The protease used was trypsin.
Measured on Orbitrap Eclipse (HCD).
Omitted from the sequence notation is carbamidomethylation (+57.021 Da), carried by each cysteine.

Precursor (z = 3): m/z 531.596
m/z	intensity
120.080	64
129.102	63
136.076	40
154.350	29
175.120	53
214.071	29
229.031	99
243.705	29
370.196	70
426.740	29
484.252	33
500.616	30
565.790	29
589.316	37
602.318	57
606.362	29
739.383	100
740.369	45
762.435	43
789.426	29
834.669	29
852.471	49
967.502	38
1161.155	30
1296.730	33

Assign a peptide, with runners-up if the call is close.
LSDFYDIHQEIGR, confident, 99%

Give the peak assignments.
{"y6": 739.38, "y6^2": 370.20, "imm. F": 120.08, "y5": 602.32, "y1": 175.12, "y7": 852.47, "imm. Y": 136.08, "y8": 967.50, "y8^2": 484.25, "y7^2": 426.74, "y9^2": 565.79}